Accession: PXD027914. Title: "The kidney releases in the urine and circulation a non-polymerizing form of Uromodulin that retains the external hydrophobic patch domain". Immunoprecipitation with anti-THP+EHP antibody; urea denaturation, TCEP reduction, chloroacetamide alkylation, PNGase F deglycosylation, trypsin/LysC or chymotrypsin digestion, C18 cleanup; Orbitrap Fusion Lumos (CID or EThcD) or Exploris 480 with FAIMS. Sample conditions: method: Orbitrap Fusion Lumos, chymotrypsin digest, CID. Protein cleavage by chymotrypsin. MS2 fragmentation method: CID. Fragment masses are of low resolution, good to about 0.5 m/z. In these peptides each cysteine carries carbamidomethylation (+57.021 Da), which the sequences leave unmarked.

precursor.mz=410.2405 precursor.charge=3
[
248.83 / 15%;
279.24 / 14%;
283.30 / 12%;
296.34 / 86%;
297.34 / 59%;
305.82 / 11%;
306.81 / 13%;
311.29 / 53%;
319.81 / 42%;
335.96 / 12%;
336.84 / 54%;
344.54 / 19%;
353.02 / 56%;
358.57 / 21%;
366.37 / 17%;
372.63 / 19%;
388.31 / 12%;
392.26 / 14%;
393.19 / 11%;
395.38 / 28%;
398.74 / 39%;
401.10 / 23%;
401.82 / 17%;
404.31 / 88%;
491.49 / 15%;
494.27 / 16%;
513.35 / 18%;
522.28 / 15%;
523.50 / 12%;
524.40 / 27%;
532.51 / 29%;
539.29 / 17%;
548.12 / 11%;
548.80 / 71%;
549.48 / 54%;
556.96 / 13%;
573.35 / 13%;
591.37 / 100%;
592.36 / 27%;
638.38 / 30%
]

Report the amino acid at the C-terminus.
F, that is, phenylalanine.

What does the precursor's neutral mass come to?
1227.700 Da, found by subtracting 1.00728 from the m/z and multiplying the difference by 3.

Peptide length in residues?
A total of 12 residues.

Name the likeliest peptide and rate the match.
PKAGAVNPTVKF - almost certain

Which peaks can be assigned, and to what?
y5 591.37 | precursor-H2O+++ 404.31 | y5++ 296.34 | y6++ 353.02 | b7++ 319.81 | b7 638.38 | b11++ 532.51 | y5 isotope 592.36 | b6 524.40 | y4 494.27 | b3-H2O 279.24 | y5-H2O 573.35

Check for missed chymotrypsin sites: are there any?
None were missed.

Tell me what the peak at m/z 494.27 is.
Peak m/z 494.27 -> y4: the last 4 residues (TVKF), charge 1+.

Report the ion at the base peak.
The ion y5 accounts for m/z 591.37: the last 5 residues (PTVKF), charge 1+.

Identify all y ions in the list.
y4, y5 and y6.